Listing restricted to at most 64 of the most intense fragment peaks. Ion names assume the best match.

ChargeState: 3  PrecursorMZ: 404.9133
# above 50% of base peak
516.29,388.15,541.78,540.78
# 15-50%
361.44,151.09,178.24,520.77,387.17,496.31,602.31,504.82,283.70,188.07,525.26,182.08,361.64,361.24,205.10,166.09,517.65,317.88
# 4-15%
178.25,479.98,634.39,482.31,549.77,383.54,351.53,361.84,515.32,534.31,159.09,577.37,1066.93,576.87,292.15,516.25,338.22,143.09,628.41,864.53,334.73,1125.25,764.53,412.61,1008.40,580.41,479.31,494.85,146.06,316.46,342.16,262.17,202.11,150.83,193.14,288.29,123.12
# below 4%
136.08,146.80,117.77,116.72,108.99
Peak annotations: 205.10 is y1, 342.16 is y2, 602.31 is y4, 504.82 is b8^2+, 534.31 is y8-NH3^2+, 496.31 is b8-NH3^2+, 159.09 is Imm-W
Assignment: KQKLIFLHW
Estimated confidence: 80%

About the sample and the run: The sample under study is from Homo sapiens. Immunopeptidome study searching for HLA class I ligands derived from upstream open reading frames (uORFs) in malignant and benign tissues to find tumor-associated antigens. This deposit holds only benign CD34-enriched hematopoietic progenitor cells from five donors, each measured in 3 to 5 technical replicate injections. The sample: material: CD34-enriched hematopoietic progenitor cells from mobilized blood; clinical group: benign (no hematological malignancy); extract: HLA class I peptides (W6/32 immunoaffinity); method: nano-LC-MS/MS, Orbitrap Fusion Lumos, CID, positive. Digestion: none; peptides measured without protease treatment. Fragmentation: CID.